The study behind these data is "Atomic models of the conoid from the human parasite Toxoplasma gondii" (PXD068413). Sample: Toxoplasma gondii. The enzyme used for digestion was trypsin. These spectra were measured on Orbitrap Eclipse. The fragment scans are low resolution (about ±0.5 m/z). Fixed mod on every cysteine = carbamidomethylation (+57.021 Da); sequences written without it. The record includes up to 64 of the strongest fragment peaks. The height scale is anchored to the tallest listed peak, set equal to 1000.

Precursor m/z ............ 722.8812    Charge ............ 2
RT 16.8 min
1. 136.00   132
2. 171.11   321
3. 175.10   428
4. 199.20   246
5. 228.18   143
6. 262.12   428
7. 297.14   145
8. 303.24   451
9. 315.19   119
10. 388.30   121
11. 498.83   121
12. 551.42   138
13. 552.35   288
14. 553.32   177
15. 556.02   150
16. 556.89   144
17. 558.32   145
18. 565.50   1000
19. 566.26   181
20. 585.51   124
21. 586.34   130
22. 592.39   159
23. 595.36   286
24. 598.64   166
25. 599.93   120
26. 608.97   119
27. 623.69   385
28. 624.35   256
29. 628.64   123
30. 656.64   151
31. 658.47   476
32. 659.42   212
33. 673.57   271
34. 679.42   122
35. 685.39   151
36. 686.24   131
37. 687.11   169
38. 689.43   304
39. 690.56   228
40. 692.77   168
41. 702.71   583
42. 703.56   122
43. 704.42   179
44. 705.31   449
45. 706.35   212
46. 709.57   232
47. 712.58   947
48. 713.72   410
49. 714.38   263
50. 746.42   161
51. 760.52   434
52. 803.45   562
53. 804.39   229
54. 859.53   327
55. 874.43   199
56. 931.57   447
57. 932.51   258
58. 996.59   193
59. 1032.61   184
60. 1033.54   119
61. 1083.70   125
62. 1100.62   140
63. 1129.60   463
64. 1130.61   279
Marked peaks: 136.00: immonium Y, 171.11: a2, 175.10: y1, 199.20: b2, 303.24: y2, 498.83: y8²⁺, 558.32: a5, 586.34: b5, 673.57: y11²⁺, 685.39: b6, 760.52: y6, 859.53: y7, 996.59: y8, 1083.70: y9
Candidate sequences: {"VVYSHVINDDKR": 0.99}
Molecular formula: C63H101N19O20
Monoisotopic mass: 1443.7470 Da
Error: +0.6 ppm
Matched intensity: 21%
Bonds covered: 8 of 11
Protein: Serine/threonine-protein phosphatase (TGME49_251850, S8GAA8)
Protein positions: 745-756